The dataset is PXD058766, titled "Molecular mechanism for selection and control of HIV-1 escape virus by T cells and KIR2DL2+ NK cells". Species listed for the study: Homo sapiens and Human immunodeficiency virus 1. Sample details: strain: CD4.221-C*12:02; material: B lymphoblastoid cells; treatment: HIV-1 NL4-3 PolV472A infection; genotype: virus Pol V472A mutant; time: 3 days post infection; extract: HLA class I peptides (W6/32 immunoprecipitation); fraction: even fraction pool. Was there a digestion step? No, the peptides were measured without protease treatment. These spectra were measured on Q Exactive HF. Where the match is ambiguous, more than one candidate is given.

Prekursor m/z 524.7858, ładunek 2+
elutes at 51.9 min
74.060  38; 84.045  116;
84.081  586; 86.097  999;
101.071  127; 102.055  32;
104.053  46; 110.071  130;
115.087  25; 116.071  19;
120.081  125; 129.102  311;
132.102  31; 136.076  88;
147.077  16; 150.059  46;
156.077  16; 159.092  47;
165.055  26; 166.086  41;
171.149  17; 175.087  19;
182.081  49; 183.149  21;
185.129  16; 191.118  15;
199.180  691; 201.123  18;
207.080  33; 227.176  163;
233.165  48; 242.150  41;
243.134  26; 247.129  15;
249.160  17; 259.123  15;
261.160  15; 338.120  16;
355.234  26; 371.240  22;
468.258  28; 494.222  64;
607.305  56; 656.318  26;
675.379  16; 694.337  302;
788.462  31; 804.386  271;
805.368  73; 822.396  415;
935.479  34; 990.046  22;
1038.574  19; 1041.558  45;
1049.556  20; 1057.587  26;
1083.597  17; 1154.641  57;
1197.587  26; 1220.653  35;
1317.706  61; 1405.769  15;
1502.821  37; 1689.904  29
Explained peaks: immonium L/I (86.097), a2+ (199.180), y7+ (822.396), y6+ (694.337), y7-H2O+ (804.386), b2+ (227.176), immonium Q (101.071), immonium Q-NH3 (84.045), y7-NH3+ (805.368), y4+ (494.222), y5+ (607.305), y1+ (150.059), immonium M (104.053), int(IQ) (242.150), y8+ (935.479), y2+ (207.080), b3+ (355.234), int(SI) (201.123), y3+ (338.120)
Peptide: IIQSIRMGM
Reliability: secure
PTMs: none
Elemental formula: C44H81N13O12S2
Calculated monoisotopic mass: 1047.5569 Da
Explained intensity: 60%